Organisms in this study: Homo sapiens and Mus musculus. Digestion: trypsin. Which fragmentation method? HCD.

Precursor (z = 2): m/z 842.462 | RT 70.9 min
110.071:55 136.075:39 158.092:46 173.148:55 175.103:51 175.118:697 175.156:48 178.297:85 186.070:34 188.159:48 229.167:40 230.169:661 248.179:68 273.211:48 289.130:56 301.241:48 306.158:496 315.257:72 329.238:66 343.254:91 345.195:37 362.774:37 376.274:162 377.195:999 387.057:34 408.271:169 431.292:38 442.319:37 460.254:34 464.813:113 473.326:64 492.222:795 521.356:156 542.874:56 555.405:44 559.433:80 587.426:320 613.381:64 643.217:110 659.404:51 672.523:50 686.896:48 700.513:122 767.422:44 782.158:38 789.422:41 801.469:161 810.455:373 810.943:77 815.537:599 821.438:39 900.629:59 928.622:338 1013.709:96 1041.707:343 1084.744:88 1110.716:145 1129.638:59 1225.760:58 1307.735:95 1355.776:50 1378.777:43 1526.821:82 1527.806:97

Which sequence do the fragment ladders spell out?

The neutral mass is 1682.909 Da for the 2+ precursor at m/z 842.462.

y series, read from the C-terminus, starting from water plus a proton (19.018):
y1 175.118: +156.100 = R
y2 306.158: +131.040 = M
y3 377.195: +71.037 = A
y4 492.222: +115.027 = D
y5 643.217: +150.995 = C(+47.98)
Difference between MH+ and the last y ion: 1040.70 = a gap (residues unknown)

We read the b series from the N-terminus, starting from a proton (1.007):
b1 587.426: +586.419 = K(+229.16) with the terminal +229.16
b2 700.513: +113.087 = L/I
b3 815.537: +115.024 = D
b4 928.622: +113.085 = L/I
b5 1041.707: +113.085 = L/I
b 1307.735: +266.028 = a gap (residues unknown)
Difference between MH+ less water and the last b ion: 358.17 = a gap (residues unknown)

matched_peptide = [TMT6plex]-K[TMT6plex]LDLIC[Trioxidation]DAMR; calculated_mass = 1682.910 Da. The mass differences alone cannot distinguish L from I.

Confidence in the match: probable
Fragment annotation: 158.09 y1-NH3 | 175.12 y1 | 230.17 cleaved tag | 289.13 y2-NH3 | 306.16 y2 | 377.20 y3 | 492.22 y4 | 521.36 b5++ | 559.43 a1 | 587.43 b1 | 643.22 y5 | 672.52 a2 | 700.51 b2 | 815.54 b3 | 900.63 a4 | 928.62 b4 | 1013.71 a5 | 1041.71 b5 | 1307.74 b7